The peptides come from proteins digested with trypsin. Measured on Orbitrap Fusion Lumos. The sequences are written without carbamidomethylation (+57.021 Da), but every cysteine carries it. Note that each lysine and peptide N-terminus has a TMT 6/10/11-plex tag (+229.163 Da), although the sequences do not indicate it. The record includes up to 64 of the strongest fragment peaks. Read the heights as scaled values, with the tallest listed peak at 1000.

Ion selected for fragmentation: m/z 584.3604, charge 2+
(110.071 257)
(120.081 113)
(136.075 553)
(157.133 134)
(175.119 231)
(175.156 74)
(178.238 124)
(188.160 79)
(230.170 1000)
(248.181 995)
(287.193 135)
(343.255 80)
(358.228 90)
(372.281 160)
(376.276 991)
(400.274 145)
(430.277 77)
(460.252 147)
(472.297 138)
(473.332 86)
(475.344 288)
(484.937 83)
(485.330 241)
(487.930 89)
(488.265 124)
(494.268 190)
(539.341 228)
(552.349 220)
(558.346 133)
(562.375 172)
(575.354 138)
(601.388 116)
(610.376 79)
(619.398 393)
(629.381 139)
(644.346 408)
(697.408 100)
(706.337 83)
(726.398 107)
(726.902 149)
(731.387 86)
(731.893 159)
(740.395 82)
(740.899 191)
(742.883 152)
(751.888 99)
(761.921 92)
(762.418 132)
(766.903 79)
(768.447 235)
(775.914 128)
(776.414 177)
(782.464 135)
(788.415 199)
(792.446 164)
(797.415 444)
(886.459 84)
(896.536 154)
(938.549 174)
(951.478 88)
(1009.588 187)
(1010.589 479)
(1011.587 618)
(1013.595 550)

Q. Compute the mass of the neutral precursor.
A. The calculation (m/z − 1.00728) × 2 returns 1166.706 Da.

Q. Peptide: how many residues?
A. Its length is 7 residues.

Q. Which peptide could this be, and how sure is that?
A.
- GIGTAYK (confident)

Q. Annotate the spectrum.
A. {"cleaved tag": 230.170, "y(1)": 376.276, "imm. Y": 136.075, "y(5)": 768.447, "y(2)": 539.341, "b(6)": 792.446, "a(2)": 372.281, "b(2)": 400.274, "b(5)": 629.381, "parent-H2O++": 575.354, "b(1)": 287.193, "b(4)": 558.346, "a(5)": 601.388, "y(3)": 610.376}

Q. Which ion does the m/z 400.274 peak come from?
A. The peak at m/z 400.274 is the ion b(2), which here means the first 2 residues (GI), charge 1+.

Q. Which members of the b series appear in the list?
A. b1, b2, b4, b5 and b6.